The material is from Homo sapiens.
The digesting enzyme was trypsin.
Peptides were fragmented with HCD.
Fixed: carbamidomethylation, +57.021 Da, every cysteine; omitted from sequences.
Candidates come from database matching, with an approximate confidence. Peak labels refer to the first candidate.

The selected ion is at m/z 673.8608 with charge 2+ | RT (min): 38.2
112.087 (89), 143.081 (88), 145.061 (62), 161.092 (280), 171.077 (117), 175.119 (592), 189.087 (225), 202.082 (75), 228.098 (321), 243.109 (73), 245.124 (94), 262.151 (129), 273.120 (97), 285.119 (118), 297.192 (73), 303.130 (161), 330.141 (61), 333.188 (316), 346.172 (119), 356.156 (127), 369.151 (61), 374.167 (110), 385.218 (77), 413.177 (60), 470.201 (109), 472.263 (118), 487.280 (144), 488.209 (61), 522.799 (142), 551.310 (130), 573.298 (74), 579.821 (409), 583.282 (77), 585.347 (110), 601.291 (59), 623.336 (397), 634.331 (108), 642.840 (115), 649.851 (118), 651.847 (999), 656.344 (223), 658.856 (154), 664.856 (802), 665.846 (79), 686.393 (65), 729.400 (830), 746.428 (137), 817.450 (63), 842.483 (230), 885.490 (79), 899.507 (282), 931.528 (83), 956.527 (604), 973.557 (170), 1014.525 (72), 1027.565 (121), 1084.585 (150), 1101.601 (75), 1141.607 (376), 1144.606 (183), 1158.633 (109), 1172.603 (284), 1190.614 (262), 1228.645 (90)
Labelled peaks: 175.119 (y(1)) | 262.151 (y(2)) | 333.188 (y(3)) | 746.428 (y(7)) | 973.557 (y(10)) | 487.280 (y(10)++) | 522.799 (y(11)++) | 551.310 (y(12)++) | 1158.633 (y(13)) | 579.821 (y(13)++) | 623.336 (y(14)++) | 189.087 (b(2)) | 303.130 (b(4)) | 374.167 (b(5)) | 488.209 (b(7)) | 601.291 (b(8)) | 1014.525 (b(12)) | 1172.603 (b(14)) | 245.124 (y(2)-NH3) | 472.263 (y(4)-NH3) | 585.347 (y(5)-NH3) | 729.400 (y(7)-NH3) | 842.483 (y(8)-NH3) | 899.507 (y(9)-NH3) | 956.527 (y(10)-NH3) | 1027.565 (y(11)-NH3) | 1084.585 (y(12)-NH3) | 1141.607 (y(13)-NH3) | 1228.645 (y(14)-NH3) | 171.077 (b(2)-H2O) | 228.098 (b(3)-H2O) | 285.119 (b(4)-H2O) | 356.156 (b(5)-H2O) | 413.177 (b(6)-H2O) | 470.201 (b(7)-H2O) | 583.282 (b(8)-H2O) | 161.092 (a(2)) | 346.172 (a(5)) | 573.298 (a(8)) | 1144.606 (a(14)) | 664.856 (prec-H2O++) | 145.061 (internal SG) | 202.082 (internal SGG) | 243.109 (internal GGAG) | 273.120 (internal SGGA) | 112.087 (imm(R-NH3))
Rank 1: TSGGAGGLGSLRASR
Estimated probability: 99%
Mods: none | Elemental formula: C53H95N21O20 | Calculated mass: 1345.7062 Da | Error: +0.6 ppm | Organism: Homo sapiens | Measured neutral mass: 1345.707 Da